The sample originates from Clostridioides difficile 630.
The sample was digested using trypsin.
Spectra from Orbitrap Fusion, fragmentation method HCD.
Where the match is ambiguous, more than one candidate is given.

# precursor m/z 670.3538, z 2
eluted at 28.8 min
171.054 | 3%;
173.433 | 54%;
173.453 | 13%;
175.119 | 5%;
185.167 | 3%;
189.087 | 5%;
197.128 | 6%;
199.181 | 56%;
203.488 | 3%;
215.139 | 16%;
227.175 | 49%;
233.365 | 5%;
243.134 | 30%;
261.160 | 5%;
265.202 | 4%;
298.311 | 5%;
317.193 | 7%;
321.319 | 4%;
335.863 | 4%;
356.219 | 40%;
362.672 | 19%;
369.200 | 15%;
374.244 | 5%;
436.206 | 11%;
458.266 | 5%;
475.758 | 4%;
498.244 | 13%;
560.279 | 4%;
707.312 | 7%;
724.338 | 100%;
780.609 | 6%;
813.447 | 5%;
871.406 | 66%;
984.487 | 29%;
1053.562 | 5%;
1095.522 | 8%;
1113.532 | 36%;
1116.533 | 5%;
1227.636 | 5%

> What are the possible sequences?
ILEIFPEEHGR
Match confidence: 99%
Other contenders: none

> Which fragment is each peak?
- 175.119: y1
- 369.200: y3
- 498.244: y4
- 724.338: y6
- 362.672: y6++
- 871.406: y7
- 436.206: y7++
- 984.487: y8
- 1113.532: y9
- 227.175: b2
- 356.219: b3
- 707.312: y6-NH3
- 1095.522: y9-H2O
- 199.181: a2
- 215.139: LE-CO internal
- 243.134: LE internal
- 261.160: IF internal